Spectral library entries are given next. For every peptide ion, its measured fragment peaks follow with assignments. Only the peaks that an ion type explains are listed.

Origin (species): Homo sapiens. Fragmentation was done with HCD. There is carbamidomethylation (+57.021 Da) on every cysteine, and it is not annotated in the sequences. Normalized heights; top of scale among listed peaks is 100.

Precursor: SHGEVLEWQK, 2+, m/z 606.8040
  (84.045,9) <imm E-H2O>
  (84.082,20) <imm K-NH3>
  (86.097,25) <imm L/I>
  (101.072,12) <imm Q>
  (110.072,19) <imm H>
  (129.103,42) <y1-H2O>
  (130.087,11) <y1-NH3>
  (147.113,22) <y1>
  (159.092,33) <imm W>
  (167.093,8) <internal-HG-CO>
  (195.089,9) <internal-HG>
  (197.104,16) <a2>
  (225.099,100) <b2>
  (257.161,8) <y2-H2O>
  (258.145,14) <y2-NH3>
  (275.171,12) <y2>
  (282.120,10) <b3>
  (411.162,10) <b4>
  (461.251,23) <y3>
  (510.232,13) <b5>
  (563.287,25) <y9++>
  (590.294,9) <y4>
  (623.314,8) <b6>
  (703.375,9) <y5>
  (752.357,21) <b7>
  (802.443,7) <y6>
  (938.433,9) <b8>
  (988.512,50) <y8>
Confidence in the match: almost certain